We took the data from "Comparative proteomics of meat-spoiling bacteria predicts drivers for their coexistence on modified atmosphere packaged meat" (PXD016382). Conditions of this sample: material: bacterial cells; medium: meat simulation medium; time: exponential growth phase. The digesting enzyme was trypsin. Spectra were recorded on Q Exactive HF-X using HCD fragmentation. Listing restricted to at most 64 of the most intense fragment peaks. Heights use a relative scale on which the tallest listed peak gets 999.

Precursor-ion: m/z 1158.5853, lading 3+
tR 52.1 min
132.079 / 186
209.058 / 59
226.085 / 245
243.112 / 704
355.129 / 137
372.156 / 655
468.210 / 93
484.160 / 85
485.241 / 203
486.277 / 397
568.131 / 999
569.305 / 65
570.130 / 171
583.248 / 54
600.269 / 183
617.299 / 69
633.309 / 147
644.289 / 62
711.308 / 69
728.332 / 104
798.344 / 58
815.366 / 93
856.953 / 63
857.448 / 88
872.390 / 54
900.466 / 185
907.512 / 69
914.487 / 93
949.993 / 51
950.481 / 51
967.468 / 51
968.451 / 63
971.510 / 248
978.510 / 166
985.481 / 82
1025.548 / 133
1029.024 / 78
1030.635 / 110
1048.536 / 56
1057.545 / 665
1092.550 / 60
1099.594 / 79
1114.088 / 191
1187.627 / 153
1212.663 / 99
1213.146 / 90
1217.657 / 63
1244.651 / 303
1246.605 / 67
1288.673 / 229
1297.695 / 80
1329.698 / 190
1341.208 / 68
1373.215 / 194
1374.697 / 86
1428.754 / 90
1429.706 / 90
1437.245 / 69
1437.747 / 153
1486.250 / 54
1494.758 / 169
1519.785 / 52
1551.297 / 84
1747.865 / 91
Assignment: NQELDQSGINFIGTGVSGGEEGALKGPAIM[Oxidation]PGGQK at M+1
Confidence in the match: 90%
Modified residues: oxidation on M30 | Formula: C147H238N42O53S | Bond coverage: 21 of 34 | Precursor neutral mass: 3472.734 Da (M+1 peak) | Order not fixed by the main ion series: N1-Q2, G18-L24, P27-I29, P31-K35
Interpreted peaks:
mz,ion
226.085,b2-NH3
243.112,b2
355.129,b3-NH3
372.156,b3
468.210,b4-NH3
485.241,b4
486.277,y5
583.248,b5-NH3
600.269,b5
633.309,y6
711.308,b6-NH3
728.332,b6
798.344,b7-NH3
815.366,b7
856.953,y18²⁺
857.448,y18²⁺ isotope
872.390,b8
900.466,y19²⁺
907.512,y10-CH4SO
914.487,y9
949.993,y20²⁺
967.468,b9-H2O
968.451,b9-NH3
971.510,y10
978.510,y21²⁺
985.481,b9
1025.548,y23-CH4SO²⁺
1029.024,y22²⁺
1048.536,y23-H2O²⁺
1057.545,y23²⁺
1099.594,y11
1114.088,y24²⁺
1187.627,y25²⁺
1244.651,y26²⁺
1297.695,y28-CH4SO²⁺
1329.698,y28²⁺
1341.208,y29-CH4SO²⁺
1373.215,y29²⁺
1437.245,y30²⁺
1437.747,y30²⁺ isotope
1486.250,y31-NH3²⁺
1494.758,y31²⁺
1551.297,y32²⁺